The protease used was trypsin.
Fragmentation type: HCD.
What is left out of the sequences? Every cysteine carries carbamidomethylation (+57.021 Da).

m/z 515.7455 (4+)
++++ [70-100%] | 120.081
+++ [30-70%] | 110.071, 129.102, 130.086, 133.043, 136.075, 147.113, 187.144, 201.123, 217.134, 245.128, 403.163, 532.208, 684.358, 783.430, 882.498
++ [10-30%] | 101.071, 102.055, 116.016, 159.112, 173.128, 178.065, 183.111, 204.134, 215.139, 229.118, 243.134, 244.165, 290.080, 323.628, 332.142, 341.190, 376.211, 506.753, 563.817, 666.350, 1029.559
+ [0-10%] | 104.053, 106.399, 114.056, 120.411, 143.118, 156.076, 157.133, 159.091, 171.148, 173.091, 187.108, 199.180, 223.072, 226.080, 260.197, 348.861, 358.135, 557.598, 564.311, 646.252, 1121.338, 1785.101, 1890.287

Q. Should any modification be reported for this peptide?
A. No, nothing to report.

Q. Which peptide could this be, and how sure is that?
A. CELENCQPFVVETLHGK
Confidence: near certain, 99%

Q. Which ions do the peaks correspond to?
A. imm(Q) 101.071; imm(E) 102.055; imm(H) 110.071; imm(F) 120.081; y1-H2O+ 129.102; y1-NH3+ 130.086; a1+ 133.043; y1+ 147.113; y2-NH3+ 187.108; int TL-CO 187.144; int VE-CO 201.123; y2+ 204.134; int TL 215.139; int PF-CO 217.134; int VE 229.118; int EL 243.134; int PF 245.128; b2+ 290.080; y3+ 341.190; y10+++ 376.211; b3+ 403.163; b4+ 532.208; y10++ 563.817; b5+ 646.252; y6-H2O+ 666.350; y6+ 684.358; y7+ 783.430; y8+ 882.498; y9+ 1029.559

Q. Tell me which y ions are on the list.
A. y1, y2, y3, y6, y7, y8, y9 and y10.

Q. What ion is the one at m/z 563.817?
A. At m/z 563.817 the ion is y10++, which denotes the last 10 residues (PFVVETLHGK), charge 2+.

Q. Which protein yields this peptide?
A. Amidophosphoribosyltransferase (PPAT, Q06203), residues 100 to 116.